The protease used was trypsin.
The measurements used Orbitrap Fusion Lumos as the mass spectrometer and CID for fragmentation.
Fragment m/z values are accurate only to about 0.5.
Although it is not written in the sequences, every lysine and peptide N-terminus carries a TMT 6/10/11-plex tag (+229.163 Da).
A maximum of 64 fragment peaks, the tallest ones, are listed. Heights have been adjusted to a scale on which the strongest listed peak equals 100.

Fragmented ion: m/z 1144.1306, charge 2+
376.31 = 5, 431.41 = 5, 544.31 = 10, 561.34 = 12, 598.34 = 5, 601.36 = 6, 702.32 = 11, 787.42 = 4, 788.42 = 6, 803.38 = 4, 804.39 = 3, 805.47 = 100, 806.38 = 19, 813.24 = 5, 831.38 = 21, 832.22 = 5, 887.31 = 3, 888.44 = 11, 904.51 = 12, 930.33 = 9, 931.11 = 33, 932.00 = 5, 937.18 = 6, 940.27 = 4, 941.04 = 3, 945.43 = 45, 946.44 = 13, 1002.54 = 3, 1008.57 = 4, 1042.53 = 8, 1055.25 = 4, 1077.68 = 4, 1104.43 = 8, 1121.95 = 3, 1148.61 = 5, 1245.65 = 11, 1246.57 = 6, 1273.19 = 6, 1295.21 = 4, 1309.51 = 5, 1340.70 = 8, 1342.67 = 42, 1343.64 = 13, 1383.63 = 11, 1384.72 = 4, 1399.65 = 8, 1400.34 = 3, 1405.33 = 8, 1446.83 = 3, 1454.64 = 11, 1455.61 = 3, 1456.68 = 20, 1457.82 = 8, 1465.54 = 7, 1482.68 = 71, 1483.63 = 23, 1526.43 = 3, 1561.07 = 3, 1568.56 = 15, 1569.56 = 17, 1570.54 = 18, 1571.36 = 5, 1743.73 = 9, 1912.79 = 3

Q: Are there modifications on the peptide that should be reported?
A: No.

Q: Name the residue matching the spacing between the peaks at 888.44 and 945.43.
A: Here the gap is 56.99, a match for glycine (G) with its residue mass of 57.02.

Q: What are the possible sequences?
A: SNIGTEGGPPPFVPFGQK - 99%

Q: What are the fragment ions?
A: y5 at 805.47, b13 at 1482.68, b8 at 945.43, y10 at 1342.67, b13 iso1 at 1483.63, b6 at 831.38, y12 at 1456.68, y5 iso1 at 806.38, b8 iso1 at 946.44, y10 iso1 at 1343.64, y6 at 904.51, y3 at 561.34, y9 at 1245.65, b12 at 1383.63, b5 at 702.32, b7 at 888.44, a13 at 1454.64, b3 at 544.31, y15 at 1743.73, b9 at 1042.53, y11 at 1399.65, y12 iso1 at 1457.82, b13-NH3 at 1465.54, y5-NH3 at 788.42, b4 at 601.36, y9 iso1 at 1246.57, y8 at 1148.61, b6 iso1 at 832.22, b6-H2O at 813.24, y1 at 376.31, y5-H2O at 787.42, b12 iso1 at 1384.72, a6 at 803.38

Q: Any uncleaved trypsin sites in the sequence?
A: No missed cleavages.

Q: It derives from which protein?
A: Tudor domain-containing protein 3 (TDRD3, Q9H7E2), residues 80 to 97.

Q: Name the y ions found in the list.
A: y1, y3, y5, y6, y8, y9, y10, y11, y12 and y15.